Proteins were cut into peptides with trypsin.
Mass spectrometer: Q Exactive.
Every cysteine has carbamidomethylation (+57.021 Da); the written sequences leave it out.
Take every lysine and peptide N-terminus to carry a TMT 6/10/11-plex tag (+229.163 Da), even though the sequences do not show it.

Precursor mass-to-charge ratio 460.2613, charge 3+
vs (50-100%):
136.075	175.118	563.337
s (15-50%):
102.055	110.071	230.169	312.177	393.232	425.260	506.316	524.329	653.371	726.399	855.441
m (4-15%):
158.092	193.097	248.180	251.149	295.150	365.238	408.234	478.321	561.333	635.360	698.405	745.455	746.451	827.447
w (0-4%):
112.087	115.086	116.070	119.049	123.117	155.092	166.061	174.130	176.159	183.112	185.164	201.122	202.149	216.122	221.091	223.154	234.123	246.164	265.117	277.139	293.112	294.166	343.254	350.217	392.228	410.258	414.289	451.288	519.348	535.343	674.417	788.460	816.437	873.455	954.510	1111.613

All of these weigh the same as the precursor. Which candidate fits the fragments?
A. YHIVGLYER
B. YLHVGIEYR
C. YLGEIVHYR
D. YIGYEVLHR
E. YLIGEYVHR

D

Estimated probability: 99%
Marked peaks: 175.118 y1; 312.177 y2; 425.260 y3; 524.329 y4; 653.371 y5; 816.437 y6; 873.455 y7; 393.232 b1; 506.316 b2; 563.337 b3; 726.399 b4; 855.441 b5; 954.510 b6; 158.092 y1-NH3; 294.166 y2-H2O; 295.150 y2-NH3; 408.234 y3-NH3; 635.360 y5-H2O; 365.238 a1; 478.321 a2; 535.343 a3; 698.405 a4; 827.447 a5; 193.097 internal GY-CO; 221.091 internal GY; 223.154 internal LH-CO; 251.149 internal LH; 265.117 internal YE-CO; 293.112 internal YE; 350.217 internal VLH; 102.055 immonium E; 110.071 immonium H; 112.087 immonium R-NH3; 136.075 immonium Y; 230.169 whole tag